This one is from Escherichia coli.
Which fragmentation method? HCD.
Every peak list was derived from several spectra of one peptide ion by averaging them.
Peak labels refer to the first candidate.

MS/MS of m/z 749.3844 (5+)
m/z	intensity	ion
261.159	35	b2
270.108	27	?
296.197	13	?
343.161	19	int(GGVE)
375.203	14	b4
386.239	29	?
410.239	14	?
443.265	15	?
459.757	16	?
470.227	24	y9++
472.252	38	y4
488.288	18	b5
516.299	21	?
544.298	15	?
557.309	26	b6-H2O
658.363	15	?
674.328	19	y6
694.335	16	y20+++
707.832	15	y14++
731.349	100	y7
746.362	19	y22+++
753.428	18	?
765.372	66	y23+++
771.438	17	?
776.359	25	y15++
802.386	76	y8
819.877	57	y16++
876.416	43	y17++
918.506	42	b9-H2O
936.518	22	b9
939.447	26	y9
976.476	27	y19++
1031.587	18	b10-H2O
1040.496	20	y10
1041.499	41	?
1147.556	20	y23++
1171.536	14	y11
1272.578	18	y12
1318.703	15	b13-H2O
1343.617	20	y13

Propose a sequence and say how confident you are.
1) FLGGLSLFTLAESLGGVESLISHAATMTHAGMAPEAR (prob. 0.99)

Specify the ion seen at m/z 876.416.
At m/z 876.416 the ion is y17++, which denotes the last 17 residues (ISHAATMTHAGMAPEAR), charge 2+.

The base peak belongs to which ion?
m/z 731.349 is assigned as y7, that is, the last 7 residues (GMAPEAR), charge 1+.

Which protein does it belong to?
Cystathionine gamma-synthase (metB, P00935), residues 314 to 350.

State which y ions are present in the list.
y4, y6, y7, y8, y9, y10, y11, y12, y13, y14, y15, y16, y17, y19, y20, y22 and y23.